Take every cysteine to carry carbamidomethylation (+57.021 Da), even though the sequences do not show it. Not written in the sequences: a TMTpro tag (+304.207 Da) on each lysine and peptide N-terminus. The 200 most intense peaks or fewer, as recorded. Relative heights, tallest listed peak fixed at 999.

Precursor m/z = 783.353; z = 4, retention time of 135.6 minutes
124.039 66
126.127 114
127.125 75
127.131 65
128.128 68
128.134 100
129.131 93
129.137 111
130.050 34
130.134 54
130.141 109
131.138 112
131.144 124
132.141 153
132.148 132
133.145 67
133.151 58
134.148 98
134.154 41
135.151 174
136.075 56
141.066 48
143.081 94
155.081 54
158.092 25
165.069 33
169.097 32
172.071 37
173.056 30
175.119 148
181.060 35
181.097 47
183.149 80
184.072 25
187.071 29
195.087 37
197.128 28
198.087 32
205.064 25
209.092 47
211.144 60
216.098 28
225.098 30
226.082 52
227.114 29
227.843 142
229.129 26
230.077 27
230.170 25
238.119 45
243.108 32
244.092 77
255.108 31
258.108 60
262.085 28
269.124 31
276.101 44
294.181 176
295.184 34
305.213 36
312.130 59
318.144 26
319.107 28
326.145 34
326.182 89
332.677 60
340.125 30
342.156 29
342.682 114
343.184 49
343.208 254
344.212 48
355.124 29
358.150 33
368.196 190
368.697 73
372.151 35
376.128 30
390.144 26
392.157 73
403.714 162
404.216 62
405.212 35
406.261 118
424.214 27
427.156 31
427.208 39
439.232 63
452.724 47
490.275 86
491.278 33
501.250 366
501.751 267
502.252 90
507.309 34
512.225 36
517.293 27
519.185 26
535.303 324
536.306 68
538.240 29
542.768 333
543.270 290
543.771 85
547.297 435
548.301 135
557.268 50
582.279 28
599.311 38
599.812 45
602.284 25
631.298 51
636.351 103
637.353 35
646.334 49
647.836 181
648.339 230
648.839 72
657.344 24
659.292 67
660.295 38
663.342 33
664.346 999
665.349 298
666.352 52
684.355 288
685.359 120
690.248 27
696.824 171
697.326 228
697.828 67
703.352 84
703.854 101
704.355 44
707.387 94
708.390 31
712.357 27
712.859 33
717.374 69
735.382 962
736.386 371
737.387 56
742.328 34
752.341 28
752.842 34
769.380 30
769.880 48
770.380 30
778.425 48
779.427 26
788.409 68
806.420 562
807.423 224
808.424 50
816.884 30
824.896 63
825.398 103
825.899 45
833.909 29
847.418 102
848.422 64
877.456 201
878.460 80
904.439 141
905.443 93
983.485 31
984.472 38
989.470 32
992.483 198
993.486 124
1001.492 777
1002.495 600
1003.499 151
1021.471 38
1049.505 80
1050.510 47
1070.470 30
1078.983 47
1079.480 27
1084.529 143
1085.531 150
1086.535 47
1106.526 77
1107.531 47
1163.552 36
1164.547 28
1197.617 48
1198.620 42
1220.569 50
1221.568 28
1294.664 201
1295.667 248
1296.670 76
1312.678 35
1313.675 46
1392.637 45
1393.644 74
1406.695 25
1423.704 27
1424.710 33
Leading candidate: TEEAAADGGGGM(ox)QNEPLT(ph)PGYHGFPAR (confidence 0.99)
Share of listed intensity explained: 85%
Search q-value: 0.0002
From protein: Isoform 6 of RNA binding protein fox-1 homolog 2 (RBFOX2, O43251-6)
Precursor neutral mass: 3129.383 Da
Order not fixed by the main ion series: M12-E15, P16-T18, P25-A26
Peak identities:
b3	664.346
b4	735.382
y9	1001.492
y9 isotope	1002.495
b5	806.420
y5	547.297
b4 isotope	736.386
y9(2+)	501.250
y10-98(2+)	542.768
b2	535.303
b3 isotope	665.349
y10-98(2+) isotope	543.270
y6	684.355
y9(2+) isotope	501.751
y3	343.208
y12-98 isotope	1295.667
y12-98(2+) isotope	648.339
y12(2+) isotope	697.326
b5 isotope	807.423
b6	877.456
y12-98	1294.664
b7	992.483
y12-98(2+)	647.836
reporter ion	135.151
y12(2+)	696.824
reporter ion	132.141
y9 2nd isotope	1003.499
y10-98 isotope	1085.531
y1	175.119
y10-98	1084.529
y8	904.439
y5 isotope	548.301
reporter ion	132.148
reporter ion	131.144
b7 isotope	993.486
y6 isotope	685.359
b1	406.261
reporter ion	126.127
y6(2+)	342.682
reporter ion	131.138
reporter ion	129.137
reporter ion	130.141
a3	636.351
y7	847.418
reporter ion	128.134
reporter ion	134.148
a4	707.387
int AA	143.081
y8 isotope	905.443
reporter ion	129.131
y9(2+) 2nd isotope	502.252
y3-17	326.182
y4	490.275
y10-98(2+) 2nd isotope	543.771
int PL-28	183.149
b8	1049.505
b6 isotope	878.460
b9	1106.526
int NE	244.092
y12-98 2nd isotope	1296.670
reporter ion	127.125
y12 isotope	1393.644
int PLT(ph)	392.157
y12-98(2+) 2nd isotope	648.839
b4-18	717.374
b2 isotope	536.306
reporter ion	128.128
b5-18	788.409
y12(2+) 2nd isotope	697.828
int PGYHGF	659.292
reporter ion	133.145
reporter ion	127.131
y7 isotope	848.422
int PL	211.144
int AAD	258.108
reporter ion	133.151
immonium Y	136.075
b4 2nd isotope	737.387
reporter ion	130.134
int PG	155.081
int NE-18	226.082
b3 2nd isotope	666.352
b5 2nd isotope	808.424
b11	1220.569
b3-18	646.334
y6(2+) isotope	343.184
y3 isotope	344.212
y11-98	1197.617
y14-98(2+) isotope	769.880
a5	778.425
b9 isotope	1107.531
y10-98 2nd isotope	1086.535
y8(2+)	452.724
b8 isotope	1050.510
y12	1392.637
y11-98(2+) isotope	599.812
int M(ox)Q	276.101
y11-98 isotope	1198.620
reporter ion	134.154
y11-98(2+)	599.311
int PGYHGF isotope	660.295
y9-17	984.472
int HG	195.087
int GGG	172.071
int PGYHG	512.225
b10	1163.552
intact tag	305.213
int QNE	372.151
a3 isotope	637.353
a2	507.309
y13-18(2+) isotope	752.842
int GYH	358.150
y13-98 isotope	1424.710
y4 isotope	491.278
y13-98(2+) isotope	712.859
int PA	169.097
int QN	243.108
a4 isotope	708.390
int DG	173.056
y14-98(2+) 2nd isotope	770.380
y14-98(2+)	769.380
int HGF	342.156
int AD	187.071
b11 isotope	1221.568
int GGGM(ox)	319.107
b10 isotope	1164.547
y13-18(2+)	752.341
int NE-28	216.098
int GGM(ox)	262.085
int DGG	230.077
y13-98	1423.704
y7(2+)	424.214
y13-98(2+)	712.357
b2-18	517.293
int M(ox)QN	390.144
int PGY	318.144
int M(ox)QNE	519.185
y2-17	229.129
a5 isotope	779.427
int GM(ox)	205.064
y1-17	158.092

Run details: The sample under study is from Homo sapiens. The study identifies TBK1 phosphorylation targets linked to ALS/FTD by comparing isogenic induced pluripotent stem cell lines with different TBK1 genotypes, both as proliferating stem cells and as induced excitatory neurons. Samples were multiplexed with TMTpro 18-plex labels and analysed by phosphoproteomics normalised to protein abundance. Experimental condition: method: TMTpro 18-plex, Orbitrap HCD MS2. The protease used was trypsin. Precursor fragmentation: HCD.